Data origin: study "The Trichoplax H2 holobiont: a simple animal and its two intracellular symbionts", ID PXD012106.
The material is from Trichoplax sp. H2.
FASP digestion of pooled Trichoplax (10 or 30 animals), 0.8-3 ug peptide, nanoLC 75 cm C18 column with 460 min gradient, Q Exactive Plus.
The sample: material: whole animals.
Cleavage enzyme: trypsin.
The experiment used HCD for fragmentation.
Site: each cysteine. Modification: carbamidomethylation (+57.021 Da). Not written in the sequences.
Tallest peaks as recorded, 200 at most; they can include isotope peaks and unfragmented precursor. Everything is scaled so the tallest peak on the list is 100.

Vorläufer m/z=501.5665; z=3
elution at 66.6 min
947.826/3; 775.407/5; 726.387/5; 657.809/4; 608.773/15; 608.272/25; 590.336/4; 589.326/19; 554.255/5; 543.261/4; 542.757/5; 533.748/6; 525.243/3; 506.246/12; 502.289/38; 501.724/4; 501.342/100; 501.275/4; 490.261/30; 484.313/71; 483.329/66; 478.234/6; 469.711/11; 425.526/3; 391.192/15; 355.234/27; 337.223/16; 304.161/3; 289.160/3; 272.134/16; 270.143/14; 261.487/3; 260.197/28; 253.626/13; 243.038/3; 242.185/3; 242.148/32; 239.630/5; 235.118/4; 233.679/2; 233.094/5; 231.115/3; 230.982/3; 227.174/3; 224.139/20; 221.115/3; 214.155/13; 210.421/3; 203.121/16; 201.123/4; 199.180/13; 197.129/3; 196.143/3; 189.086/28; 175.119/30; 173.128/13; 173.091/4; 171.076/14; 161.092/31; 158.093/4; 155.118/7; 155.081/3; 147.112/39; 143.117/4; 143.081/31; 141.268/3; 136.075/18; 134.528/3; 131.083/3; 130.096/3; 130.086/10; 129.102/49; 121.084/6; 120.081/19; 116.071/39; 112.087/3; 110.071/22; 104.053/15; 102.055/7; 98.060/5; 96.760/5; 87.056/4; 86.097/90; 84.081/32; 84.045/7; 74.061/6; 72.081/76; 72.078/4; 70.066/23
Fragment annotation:
72.081 imm(V)
74.061 imm(T)
84.045 imm(E-H2O)
87.056 imm(N)
102.055 imm(E)
104.053 imm(M)
110.071 imm(H)
112.087 imm(R-NH3)
158.093 y(1)-NH3
161.092 a(2)
171.076 b(2)-H2O
175.119 y(1)
189.086 b(2)
270.143 b(3)-H2O
304.161 y(2)
391.192 y(3)
478.234 y(8)^2+
490.261 y(4)
533.748 y(9)-H2O^2+
542.757 y(9)^2+
543.261 y(9)^2+ isotope
589.326 y(5)
608.272 y(10)^2+
608.773 y(10)^2+ isotope
657.809 y(11)^2+
726.387 y(6)
Candidate sequences:
  STVMEDNHVVSER - 99%
PTMs: none
Calculated monoisotopic mass: 1501.6831 Da
Explained intensity: 29%
Cleavages seen: 10 of 12
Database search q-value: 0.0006
Observed mass: 1501.678 Da
Order taken from the database: S1-T2, D6-N7